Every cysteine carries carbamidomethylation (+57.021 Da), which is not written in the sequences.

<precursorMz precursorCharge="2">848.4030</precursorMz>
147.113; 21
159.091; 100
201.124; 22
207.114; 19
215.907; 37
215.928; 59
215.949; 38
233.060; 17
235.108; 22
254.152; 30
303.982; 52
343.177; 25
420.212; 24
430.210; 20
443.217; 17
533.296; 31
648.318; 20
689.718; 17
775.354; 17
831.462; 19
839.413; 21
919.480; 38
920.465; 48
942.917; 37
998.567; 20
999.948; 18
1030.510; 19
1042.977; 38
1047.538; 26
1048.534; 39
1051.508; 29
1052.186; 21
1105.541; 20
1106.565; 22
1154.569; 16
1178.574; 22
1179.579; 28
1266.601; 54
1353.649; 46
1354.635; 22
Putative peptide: VGWSSMQ[Deamidated]ASLDLGTDK, probability 85%; or something unlisted, probability 15%
Monoisotopic mass: 1694.7822 Da; Precursor mass error: +5.5 ppm; Share of listed intensity explained: 41%; Backbone bonds with an ion: 9 of 15; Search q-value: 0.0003; Source protein: ATP-dependent RNA helicase DDX1 (DDX1, Q0IIK5); Taxon: Bos taurus
Interpreted peaks: 147.11 = y1 | 420.21 = y4 | 533.30 = y5 | 648.32 = y6 | 919.48 = y9 | 1048.53 = y10 | 1179.58 = y11 | 1266.60 = y12 | 1353.65 = y13 | 343.18 = b3 | 430.21 = b4 | 1030.51 = y10-H2O | 839.41 = precursor-H2O++ | 159.09 = immonium W

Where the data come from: The sample under study is from Bos taurus. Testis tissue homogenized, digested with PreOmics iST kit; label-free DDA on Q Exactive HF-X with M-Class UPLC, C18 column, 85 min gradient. Sample details: material: testes parenchyma. Digested with trypsin. The technique used to fragment the peptides was HCD.